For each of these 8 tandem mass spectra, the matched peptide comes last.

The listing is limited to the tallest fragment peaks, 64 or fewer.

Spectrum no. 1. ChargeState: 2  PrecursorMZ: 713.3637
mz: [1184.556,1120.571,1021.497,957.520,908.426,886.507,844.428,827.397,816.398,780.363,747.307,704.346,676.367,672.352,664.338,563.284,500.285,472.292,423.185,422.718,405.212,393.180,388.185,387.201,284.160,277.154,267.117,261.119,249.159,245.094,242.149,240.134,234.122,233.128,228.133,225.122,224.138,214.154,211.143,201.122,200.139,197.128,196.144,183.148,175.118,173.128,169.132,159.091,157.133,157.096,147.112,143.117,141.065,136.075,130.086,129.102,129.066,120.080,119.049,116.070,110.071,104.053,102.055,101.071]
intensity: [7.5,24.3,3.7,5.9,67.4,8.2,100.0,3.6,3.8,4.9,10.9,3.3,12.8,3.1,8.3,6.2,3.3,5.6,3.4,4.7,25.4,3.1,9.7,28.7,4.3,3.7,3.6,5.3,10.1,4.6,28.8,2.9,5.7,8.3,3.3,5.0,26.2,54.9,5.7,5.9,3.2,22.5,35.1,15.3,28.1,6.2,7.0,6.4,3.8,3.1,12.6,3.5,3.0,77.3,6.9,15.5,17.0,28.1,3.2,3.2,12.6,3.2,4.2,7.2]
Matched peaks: 175.118 y1; 664.338 y5; 908.426 y7; 242.149 b2; 405.212 b3; 844.428 y7-CH4SO; 1120.571 y9-CH4SO; 224.138 b2-H2O; 225.122 b2-NH3; 387.201 b3-H2O; 388.185 b3-NH3; 500.285 b4-H2O; 101.071 a1; 214.154 a2; 183.148 int. IP-CO; 200.139 int. NL-CO; 211.143 int. IP; 228.133 int. NL; 245.094 int. PM[Oxidation]; 249.159 int. IY-CO; 277.154 int. IY; 104.053 M immonium; 120.080 F immonium; 136.075 Y immonium
Interpretation: QIYIPM[Oxidation]FNLDR
Confidence: firm
Theoretical neutral mass: 1424.7122 Da

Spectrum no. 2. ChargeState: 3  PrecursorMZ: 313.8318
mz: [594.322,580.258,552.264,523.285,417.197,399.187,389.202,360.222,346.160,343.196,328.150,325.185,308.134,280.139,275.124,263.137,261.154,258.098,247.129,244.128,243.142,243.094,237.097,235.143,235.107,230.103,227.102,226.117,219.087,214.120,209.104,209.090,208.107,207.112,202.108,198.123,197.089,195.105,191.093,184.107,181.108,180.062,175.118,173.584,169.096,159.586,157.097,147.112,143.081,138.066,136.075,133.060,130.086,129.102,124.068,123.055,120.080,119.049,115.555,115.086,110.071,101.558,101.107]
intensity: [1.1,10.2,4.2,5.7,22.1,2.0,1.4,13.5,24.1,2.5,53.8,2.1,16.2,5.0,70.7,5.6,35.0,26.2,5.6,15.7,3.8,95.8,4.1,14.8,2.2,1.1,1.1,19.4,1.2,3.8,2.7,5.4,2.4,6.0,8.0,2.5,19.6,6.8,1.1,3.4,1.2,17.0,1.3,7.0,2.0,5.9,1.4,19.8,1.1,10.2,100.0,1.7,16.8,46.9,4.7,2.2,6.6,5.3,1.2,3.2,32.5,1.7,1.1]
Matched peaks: 147.112 y1; 261.154 y2; 360.222 y3; 523.285 y4; 594.322 y5; 275.124 b2; 138.066 b2++; 346.160 b3; 173.584 b3++; 417.197 b4; 209.104 b4++; 580.258 b5; 129.102 y1-H2O; 130.086 y1-NH3; 243.142 y2-H2O; 244.128 y2-NH3; 343.196 y3-NH3; 328.150 b3-H2O; 399.187 b4-H2O; 247.129 a2; 389.202 a4; 552.264 a5; 115.086 int. AA-CO; 143.081 int. AA; 207.112 int. AY-CO; 214.120 int. VN; 235.107 int. AY; 235.143 int. YV-CO; 263.137 int. YV; 280.139 int. HAA; 101.107 K immonium; 110.071 H immonium; 136.075 Y immonium
Interpretation: HHAAYVNK
Confidence: firm
Theoretical neutral mass: 938.4722 Da

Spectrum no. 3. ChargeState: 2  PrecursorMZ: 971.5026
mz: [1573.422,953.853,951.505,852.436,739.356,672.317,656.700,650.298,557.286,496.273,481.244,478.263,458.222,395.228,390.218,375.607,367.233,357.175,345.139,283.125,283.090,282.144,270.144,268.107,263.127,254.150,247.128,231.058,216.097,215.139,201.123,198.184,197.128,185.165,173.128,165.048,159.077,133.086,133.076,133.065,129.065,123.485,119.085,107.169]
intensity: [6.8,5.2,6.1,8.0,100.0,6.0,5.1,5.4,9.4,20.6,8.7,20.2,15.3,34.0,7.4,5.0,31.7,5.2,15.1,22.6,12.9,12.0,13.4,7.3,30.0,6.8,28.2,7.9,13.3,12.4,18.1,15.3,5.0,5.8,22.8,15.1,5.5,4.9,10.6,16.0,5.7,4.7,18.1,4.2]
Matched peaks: 247.128 y2; 650.298 y7; 282.144 b3; 395.228 b4; 496.273 b5; 739.356 b7; 852.436 b8; 951.505 b9; 478.263 b5-H2O; 254.150 a3; 367.233 a4; 216.097 int. GAS; 345.139 int. TNE; 357.175 int. NEL; 458.222 int. ITNE
Interpretation: [Gln->pyro-Glu]-QAVITNELVDIITGASSLD
Confidence: good
Theoretical neutral mass: 1940.9943 Da

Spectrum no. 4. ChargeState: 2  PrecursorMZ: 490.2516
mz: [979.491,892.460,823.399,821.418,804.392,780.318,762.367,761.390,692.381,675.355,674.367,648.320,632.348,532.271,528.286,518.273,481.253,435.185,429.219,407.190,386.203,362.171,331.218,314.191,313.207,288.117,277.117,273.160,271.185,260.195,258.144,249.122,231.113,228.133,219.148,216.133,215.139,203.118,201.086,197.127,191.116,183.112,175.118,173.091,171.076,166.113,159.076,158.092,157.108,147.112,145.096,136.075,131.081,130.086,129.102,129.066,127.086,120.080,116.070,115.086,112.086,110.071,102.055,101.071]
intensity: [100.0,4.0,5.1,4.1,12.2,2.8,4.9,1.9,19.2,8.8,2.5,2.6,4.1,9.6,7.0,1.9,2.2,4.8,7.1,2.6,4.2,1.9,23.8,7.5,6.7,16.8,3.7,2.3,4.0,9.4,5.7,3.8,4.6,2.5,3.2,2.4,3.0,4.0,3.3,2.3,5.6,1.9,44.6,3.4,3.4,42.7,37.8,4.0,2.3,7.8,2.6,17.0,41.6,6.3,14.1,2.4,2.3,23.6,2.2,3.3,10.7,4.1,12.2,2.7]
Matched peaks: 175.118 y1; 331.218 y2; 273.160 y4++; 692.381 y5; 821.418 y6; 892.460 y7; 159.076 b2; 288.117 b3; 435.185 b4; 157.108 y1-H2O; 158.092 y1-NH3; 313.207 y2-H2O; 314.191 y2-NH3; 429.219 y3-NH3; 528.286 y4-NH3; 674.367 y5-H2O; 675.355 y5-NH3; 804.392 y6-NH3; 131.081 a2; 407.190 a4; 979.491 p; 173.091 int. AE-CO; 201.086 int. AE; 249.122 int. EF-CO; 277.117 int. EF; 362.171 int. FVD; 518.273 int. FVDR; 102.055 E immonium; 112.086 R-NH3 immonium; 120.080 F immonium
Interpretation: SAEFVDRR
Confidence: firm
Theoretical neutral mass: 978.4883 Da

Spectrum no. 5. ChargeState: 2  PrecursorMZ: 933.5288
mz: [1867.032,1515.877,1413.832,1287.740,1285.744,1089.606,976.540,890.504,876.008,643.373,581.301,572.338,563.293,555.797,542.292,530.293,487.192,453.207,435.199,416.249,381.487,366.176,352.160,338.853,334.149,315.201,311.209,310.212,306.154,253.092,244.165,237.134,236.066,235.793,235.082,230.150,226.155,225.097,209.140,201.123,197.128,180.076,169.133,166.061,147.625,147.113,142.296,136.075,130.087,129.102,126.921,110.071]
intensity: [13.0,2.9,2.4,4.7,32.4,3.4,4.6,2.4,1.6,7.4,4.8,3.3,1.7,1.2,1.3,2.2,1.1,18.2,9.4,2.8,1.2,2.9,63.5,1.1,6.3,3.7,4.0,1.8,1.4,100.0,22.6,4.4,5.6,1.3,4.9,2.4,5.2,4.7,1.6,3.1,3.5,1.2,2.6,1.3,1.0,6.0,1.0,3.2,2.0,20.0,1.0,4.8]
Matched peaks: 147.113 y1; 244.165 y2; 315.201 y3; 416.249 y4; 572.338 y6; 643.373 y7; 976.540 y10; 1285.744 y13; 1413.832 y14; 876.008 y17++; 253.092 b2; 352.160 b3; 453.207 b4; 581.301 b5; 890.504 b8; 555.797 b10++; 129.102 y1-H2O; 130.087 y1-NH3; 226.155 y2-H2O; 235.082 b2-H2O; 334.149 b3-H2O; 435.199 b4-H2O; 563.293 b5-H2O; 225.097 a2; 169.133 int. PV-CO; 197.128 int. PV; 201.123 int. VT; 209.140 int. HV-CO; 230.150 int. TK; 237.134 int. HV; 310.212 int. PVI; 530.293 int. PVIGY; 110.071 H immonium; 136.075 Y immonium
Interpretation: DHVTKPVIGYIAGVTAPK
Confidence: firm
Theoretical neutral mass: 1865.0411 Da

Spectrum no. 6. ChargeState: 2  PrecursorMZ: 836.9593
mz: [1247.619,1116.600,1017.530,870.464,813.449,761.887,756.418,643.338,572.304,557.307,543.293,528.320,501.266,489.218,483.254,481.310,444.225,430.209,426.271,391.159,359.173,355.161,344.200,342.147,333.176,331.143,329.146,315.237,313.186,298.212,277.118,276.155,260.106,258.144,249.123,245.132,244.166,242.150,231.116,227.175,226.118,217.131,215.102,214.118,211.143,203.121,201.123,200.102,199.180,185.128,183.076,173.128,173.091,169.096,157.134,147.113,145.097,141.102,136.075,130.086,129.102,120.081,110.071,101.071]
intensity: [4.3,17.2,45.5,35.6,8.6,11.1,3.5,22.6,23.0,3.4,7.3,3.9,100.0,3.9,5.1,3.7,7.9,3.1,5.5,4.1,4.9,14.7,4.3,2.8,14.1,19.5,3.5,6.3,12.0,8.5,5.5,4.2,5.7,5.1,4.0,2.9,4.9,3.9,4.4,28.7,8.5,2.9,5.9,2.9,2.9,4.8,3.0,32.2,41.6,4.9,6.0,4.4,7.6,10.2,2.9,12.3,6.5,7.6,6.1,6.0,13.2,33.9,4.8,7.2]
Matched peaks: 147.113 y1; 276.155 y2; 333.176 y3; 501.266 y5; 572.304 y6; 643.338 y7; 756.418 y8; 813.449 y9; 870.464 y10; 1017.530 y11; 1116.600 y12; 227.175 b2; 298.212 b3; 426.271 b4; 557.307 b5; 129.102 y1-H2O; 130.086 y1-NH3; 258.144 y2-H2O; 483.254 y5-H2O; 199.180 a2; 141.102 int. AP-CO; 157.134 int. IA-CO; 169.096 int. AP; 185.128 int. IA; 200.102 int. AQ; 203.121 int. MV-CO; 226.118 int. PAG; 231.116 int. MV; 242.150 int. GIA; 260.106 int. QM; 313.186 int. IAQ; 331.143 int. AQM; 355.161 int. PAGE; 359.173 int. QMV; 430.209 int. AQMV; 444.225 int. IAQM; 101.071 Q immonium; 120.081 F immonium
Interpretation: LIAQMVFGGIAAPAGEK
Confidence: firm
Theoretical neutral mass: 1671.9018 Da

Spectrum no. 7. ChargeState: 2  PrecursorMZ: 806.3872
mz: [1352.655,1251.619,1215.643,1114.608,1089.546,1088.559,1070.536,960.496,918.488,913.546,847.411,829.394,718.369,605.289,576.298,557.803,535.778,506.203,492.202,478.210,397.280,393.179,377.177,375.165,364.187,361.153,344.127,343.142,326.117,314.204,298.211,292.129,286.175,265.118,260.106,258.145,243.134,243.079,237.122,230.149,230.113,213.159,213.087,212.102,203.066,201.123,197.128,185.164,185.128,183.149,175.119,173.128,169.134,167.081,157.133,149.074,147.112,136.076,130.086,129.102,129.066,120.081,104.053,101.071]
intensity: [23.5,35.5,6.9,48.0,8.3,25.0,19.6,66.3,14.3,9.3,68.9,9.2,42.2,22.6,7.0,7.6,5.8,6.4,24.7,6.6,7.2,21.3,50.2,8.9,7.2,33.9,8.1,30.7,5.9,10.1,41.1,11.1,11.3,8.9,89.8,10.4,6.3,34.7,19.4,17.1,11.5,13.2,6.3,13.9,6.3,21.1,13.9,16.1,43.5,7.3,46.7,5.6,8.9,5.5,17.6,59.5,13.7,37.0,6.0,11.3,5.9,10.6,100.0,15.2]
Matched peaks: 175.119 y1; 377.177 y3; 492.202 y4; 605.289 y5; 718.369 y6; 847.411 y7; 960.496 y8; 1088.559 y9; 1251.619 y10; 1352.655 y11; 260.106 b2; 361.153 b3; 829.394 y7-H2O; 1070.536 y9-H2O; 535.778 y9-H2O++; 243.079 b2-NH3; 343.142 b3-H2O; 344.127 b3-NH3; 506.203 b4-H2O; 203.066 int. DS; 212.102 int. QT-H2O; 230.113 int. QT; 237.122 int. TY-CO; 243.134 int. IE; 265.118 int. TY; 292.129 int. YQ; 375.165 int. QTY-H2O; 393.179 int. QTY; 101.071 Q immonium; 104.053 M immonium; 136.076 Y immonium
Interpretation: MQTYQIELLDSDR
Confidence: firm
Theoretical neutral mass: 1610.7610 Da

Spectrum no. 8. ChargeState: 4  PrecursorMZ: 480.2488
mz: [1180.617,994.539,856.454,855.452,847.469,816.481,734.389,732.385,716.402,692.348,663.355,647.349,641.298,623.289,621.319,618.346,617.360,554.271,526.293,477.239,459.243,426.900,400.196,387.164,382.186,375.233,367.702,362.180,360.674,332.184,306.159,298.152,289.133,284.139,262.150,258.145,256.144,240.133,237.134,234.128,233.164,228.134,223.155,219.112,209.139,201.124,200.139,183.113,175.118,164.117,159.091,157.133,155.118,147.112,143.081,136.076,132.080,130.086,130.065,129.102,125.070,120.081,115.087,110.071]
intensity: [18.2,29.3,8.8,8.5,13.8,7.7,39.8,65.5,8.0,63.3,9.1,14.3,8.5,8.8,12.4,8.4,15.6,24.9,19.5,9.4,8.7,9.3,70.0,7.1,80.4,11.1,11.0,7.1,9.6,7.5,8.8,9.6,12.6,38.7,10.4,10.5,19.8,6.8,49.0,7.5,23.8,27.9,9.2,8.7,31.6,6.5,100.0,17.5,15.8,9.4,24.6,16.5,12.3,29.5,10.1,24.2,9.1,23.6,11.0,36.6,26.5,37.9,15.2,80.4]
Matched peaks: 147.112 y1; 526.293 y4; 663.355 y5; 332.184 y5++; 734.389 y6; 367.702 y6++; 847.469 y7; 994.539 y8; 1180.617 y9; 237.134 b2; 400.196 b3; 554.271 b5; 641.298 b6; 129.102 y1-H2O; 130.086 y1-NH3; 258.145 y2-H2O; 130.065 y2-NH3++; 382.186 b3-H2O; 623.289 b6-H2O; 360.674 b7-H2O++; 209.139 a2; 256.144 int. PW-CO; 284.139 int. PW; 459.243 int. IAHH; 110.071 H immonium; 120.081 F immonium; 136.076 Y immonium; 159.091 W immonium
Interpretation: HVYPGSPWFIAHHIEK
Confidence: firm
Theoretical neutral mass: 1916.9686 Da

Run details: The digest was prepared with trypsin. Acquisition instrument: Q Exactive. Multiply charged fragments may be listed at their singly charged m/z, since the data were charge-deconvoluted.